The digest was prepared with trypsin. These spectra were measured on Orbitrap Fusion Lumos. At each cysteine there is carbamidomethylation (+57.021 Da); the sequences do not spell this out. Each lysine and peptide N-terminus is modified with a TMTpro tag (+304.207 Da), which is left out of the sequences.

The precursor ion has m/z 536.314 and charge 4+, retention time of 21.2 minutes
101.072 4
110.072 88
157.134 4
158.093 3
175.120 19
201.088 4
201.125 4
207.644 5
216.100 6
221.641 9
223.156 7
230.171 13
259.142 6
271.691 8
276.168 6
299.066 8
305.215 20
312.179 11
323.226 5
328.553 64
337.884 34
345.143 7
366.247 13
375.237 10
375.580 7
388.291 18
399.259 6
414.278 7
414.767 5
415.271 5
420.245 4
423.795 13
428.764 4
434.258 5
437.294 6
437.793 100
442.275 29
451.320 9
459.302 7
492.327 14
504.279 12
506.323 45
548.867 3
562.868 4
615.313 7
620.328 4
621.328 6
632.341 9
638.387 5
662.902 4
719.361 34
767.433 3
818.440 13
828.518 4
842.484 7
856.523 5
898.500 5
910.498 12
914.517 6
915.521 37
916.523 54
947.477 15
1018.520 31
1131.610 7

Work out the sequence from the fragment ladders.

The neutral mass of the precursor (m/z 536.314, 4+) is 2141.227 Da.

y ladder (C-terminus first), start = water + proton (19.018):
y1 175.120: +156.102 = R
y2 276.168: +101.048 = T
y3 375.237: +99.069 = V
y4 504.279: +129.042 = E
y5 632.341: +128.062 = Q
y(n) 818.440: +186.099 = a gap, perhaps W, or S + V
y(n) 947.477: +129.037 = E
y(n) 1018.520: +71.043 = A
y(n) 1131.610: +113.090 = L/I
Interval from the last y ion to the full peptide (MH+): 1010.62 = a gap that this step does not resolve

Result: <1010.62>LAE<186.099>QEVTR, incomplete where a mass is shown. L = Leu or Ile.

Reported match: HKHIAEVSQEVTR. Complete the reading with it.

1010.62: [+304.2071]-HK[+304.2071]H, 1010.627 by calculation
186.099: VS, 186.100 by calculation
Whole peptide: calculated 2141.220 Da, measured 2141.227.

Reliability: near certain
Marked peaks: imm(Q) 101.072, imm(H) 110.072, y1-NH3+ 158.093, y1+ 175.120, internal AE 201.088, internal VT 201.125, internal SQ 216.100, b1++ 221.641, y2-NH3+ 259.142, y2+ 276.168, cleaved tag 305.215, b3+++ 337.884, internal SQE 345.143, y3+ 375.237, b4+++ 375.580, b5+++ 399.259, a1+ 414.278, b2++ 437.793, b1+ 442.275, y4+ 504.279, b3++ 506.323, b4++ 562.868, y5-NH3+ 615.313, y5+ 632.341, b6++ 662.902, y7+ 818.440, y12-NH3++ 842.484, y8+ 947.477, y9+ 1018.520, y10+ 1131.610